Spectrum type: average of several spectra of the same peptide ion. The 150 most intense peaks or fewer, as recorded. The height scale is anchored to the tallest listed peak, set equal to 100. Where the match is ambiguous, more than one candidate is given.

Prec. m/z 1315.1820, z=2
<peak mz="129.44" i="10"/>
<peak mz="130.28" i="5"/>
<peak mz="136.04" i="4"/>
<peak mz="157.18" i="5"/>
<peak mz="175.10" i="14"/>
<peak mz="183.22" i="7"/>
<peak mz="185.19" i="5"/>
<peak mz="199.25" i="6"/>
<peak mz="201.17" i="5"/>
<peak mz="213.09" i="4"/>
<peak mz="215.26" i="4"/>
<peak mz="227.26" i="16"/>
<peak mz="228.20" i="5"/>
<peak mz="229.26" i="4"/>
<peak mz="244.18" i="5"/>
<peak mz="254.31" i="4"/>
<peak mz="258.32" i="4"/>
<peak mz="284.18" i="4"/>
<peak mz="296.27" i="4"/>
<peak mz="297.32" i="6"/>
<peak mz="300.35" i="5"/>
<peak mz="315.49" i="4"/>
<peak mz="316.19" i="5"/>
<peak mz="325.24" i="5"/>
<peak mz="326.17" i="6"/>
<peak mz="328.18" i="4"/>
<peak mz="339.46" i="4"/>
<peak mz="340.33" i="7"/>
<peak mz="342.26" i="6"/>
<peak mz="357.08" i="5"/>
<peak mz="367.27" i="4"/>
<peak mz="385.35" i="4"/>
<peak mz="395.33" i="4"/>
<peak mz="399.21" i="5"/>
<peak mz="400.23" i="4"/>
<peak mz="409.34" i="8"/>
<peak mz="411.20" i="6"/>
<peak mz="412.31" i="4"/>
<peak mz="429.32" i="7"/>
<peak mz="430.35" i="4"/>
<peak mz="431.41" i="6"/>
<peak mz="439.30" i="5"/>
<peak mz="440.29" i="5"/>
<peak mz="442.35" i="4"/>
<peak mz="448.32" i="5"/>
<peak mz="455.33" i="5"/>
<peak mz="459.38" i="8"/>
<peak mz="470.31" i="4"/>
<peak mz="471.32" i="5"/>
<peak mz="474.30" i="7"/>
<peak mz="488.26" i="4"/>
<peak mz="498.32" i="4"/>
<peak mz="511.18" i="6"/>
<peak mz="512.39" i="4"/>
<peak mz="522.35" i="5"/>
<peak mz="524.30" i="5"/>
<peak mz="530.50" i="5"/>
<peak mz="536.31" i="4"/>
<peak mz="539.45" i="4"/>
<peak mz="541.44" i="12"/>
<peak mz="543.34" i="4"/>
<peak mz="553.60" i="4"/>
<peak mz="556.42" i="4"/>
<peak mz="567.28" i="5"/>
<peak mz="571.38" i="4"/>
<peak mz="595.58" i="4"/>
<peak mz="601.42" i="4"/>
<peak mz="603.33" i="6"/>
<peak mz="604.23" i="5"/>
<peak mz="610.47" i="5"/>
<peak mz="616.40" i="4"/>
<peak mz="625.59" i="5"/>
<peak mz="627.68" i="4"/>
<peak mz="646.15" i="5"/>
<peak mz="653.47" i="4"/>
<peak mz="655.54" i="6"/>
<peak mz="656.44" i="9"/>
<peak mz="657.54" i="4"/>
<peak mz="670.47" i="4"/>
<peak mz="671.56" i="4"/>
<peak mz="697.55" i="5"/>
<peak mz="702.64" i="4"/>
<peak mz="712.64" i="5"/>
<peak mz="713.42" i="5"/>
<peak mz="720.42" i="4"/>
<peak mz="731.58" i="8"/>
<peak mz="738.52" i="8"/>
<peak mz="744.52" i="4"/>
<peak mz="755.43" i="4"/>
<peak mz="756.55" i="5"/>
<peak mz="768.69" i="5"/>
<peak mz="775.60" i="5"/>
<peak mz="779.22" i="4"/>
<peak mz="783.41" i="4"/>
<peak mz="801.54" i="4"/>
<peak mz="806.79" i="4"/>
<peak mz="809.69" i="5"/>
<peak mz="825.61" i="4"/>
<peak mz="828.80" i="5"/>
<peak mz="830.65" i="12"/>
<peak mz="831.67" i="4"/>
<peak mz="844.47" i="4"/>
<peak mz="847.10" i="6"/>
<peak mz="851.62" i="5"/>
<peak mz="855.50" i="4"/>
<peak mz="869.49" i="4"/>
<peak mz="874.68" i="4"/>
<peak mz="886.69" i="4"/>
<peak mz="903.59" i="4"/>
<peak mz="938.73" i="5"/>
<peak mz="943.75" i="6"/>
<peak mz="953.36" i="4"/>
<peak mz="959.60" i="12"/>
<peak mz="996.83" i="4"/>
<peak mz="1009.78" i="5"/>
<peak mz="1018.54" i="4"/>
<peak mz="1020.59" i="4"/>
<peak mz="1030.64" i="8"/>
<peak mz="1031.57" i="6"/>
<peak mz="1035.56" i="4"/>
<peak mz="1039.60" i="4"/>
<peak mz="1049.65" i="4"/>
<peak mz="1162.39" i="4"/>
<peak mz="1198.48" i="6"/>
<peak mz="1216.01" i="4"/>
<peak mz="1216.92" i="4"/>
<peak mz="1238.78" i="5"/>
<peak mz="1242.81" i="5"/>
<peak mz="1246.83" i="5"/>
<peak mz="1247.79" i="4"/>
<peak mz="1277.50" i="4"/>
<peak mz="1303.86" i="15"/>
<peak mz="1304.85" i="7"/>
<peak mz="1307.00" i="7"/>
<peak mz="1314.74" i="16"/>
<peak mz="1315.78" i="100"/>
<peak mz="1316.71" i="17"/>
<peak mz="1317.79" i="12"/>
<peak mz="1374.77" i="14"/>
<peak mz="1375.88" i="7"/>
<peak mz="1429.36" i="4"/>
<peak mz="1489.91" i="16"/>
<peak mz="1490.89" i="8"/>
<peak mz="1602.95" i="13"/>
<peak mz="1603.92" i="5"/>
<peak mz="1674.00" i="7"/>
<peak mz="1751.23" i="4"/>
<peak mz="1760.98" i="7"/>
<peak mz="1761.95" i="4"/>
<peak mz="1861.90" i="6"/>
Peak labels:
175.10 → y1+ +R
474.30 → y4+ +ALD
603.33 → y5+ +E
731.58 → y6+ +Q
830.65 → y7+ +V
943.75 → y8+ +I
1030.64 → y9+ +S
1246.83 → y11+ +SE
1303.86 → y12+ +G
1374.77 → y13+ +A
1489.91 → y14+ +D
1602.95 → y15+ +L
1674.00 → y16+ +A
1760.98 → y17+ +S
1861.90 → y18+ +T
227.26 → b2+ +LL
340.33 → b3+ +L
697.55 → b6+ +LDE
768.69 → b7+ +A
869.49 → b8+ +T
157.18 → y1-H2O+
385.35 → y3-H2O+
851.62 → b8-H2O+
938.73 → b9-H2O+
199.25 → a2+
831.67 → y7+ isotope
1247.79 → y11+ isotope
1304.85 → y12+ isotope
1375.88 → y13+ isotope
1490.89 → y14+ isotope
1603.92 → y15+ isotope
1761.95 → y17+ isotope
Likeliest peptide: LLLLDEATSALDAGSESIVQEALDR
Assignment confidence: near certain, 99%
Backbone bonds with an ion: 18 of 24
Stretches of unproven order: L4-E6, S15-E16, A22-D24

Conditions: Derived from Zea mays. Spectra were acquired by HCD fragmentation. Fragment m/z values are accurate only to about 0.5.